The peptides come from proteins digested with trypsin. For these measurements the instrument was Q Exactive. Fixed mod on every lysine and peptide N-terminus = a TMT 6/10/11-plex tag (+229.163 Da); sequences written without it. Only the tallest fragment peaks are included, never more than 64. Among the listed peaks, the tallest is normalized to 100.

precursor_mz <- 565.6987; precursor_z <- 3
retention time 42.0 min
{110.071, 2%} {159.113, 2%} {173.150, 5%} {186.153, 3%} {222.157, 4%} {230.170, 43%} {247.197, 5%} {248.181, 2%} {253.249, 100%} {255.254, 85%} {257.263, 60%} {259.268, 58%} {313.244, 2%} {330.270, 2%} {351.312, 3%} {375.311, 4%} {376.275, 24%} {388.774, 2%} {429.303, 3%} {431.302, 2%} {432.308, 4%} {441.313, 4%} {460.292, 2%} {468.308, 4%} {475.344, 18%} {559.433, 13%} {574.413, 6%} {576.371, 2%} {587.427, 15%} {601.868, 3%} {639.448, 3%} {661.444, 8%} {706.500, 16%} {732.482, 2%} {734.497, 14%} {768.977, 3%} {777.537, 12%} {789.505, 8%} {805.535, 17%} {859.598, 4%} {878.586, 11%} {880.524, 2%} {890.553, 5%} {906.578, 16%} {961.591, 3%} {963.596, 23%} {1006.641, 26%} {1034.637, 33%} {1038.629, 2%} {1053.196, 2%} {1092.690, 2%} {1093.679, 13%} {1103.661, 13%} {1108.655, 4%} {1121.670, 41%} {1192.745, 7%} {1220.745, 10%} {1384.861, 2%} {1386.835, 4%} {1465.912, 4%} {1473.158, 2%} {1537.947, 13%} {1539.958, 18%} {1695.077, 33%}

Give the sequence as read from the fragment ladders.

A precursor at m/z 565.6987 with charge 3+ means a neutral mass of 1694.074 Da.

Stepping through the y ions from the C-terminus, beginning from water plus a proton (19.018):
y1 376.275: +357.257 = K(+229.16)
y2 475.344: +99.069 = V
y3 574.413: +99.069 = V
y4 661.444: +87.031 = S
y5 732.482: +71.038 = A
y6 789.505: +57.023 = G
y7 890.553: +101.048 = T
y8 961.591: +71.038 = A
y9 1108.655: +147.064 = F
Interval from the last y ion to the full peptide (MH+): 586.43 = K(+229.16) with the terminal +229.16

Starting from a proton (1.007), the b series reads from the N-terminus:
b1 587.427: +586.420 = K(+229.16) with the terminal +229.16
b2 734.497: +147.070 = F
b3 805.535: +71.038 = A
b4 906.578: +101.043 = T
b5 963.596: +57.018 = G
b6 1034.637: +71.041 = A
b7 1121.670: +87.033 = S
b8 1220.745: +99.075 = V
From the last b ion to the whole peptide (MH+, less water): 456.33 = possibly K(+229.16) + V (order not shown)

The match is KFATGASVVK (calculated mass 1694.070 Da).

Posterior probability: 0.99
Matched peaks: 376.275: y1+ +K, 475.344: y2+ +V, 574.413: y3+ +V, 661.444: y4+ +S, 732.482: y5+ +A, 789.505: y6+ +G, 890.553: y7+ +T, 961.591: y8+ +A, 1108.655: y9+ +F, 587.427: b1+ +K, 734.497: b2+ +F, 805.535: b3+ +A, 906.578: b4+ +T, 963.596: b5+ +G, 1034.637: b6+ +A, 1121.670: b7+ +S, 1220.745: b8+ +V, 1103.661: b7-H2O+, 601.868: b8-H2O++, 559.433: a1+, 706.500: a2+, 777.537: a3+, 878.586: a4+, 1006.641: a6+, 1093.679: a7+, 1192.745: a8+, 1695.077: parent+, 230.170: whole tag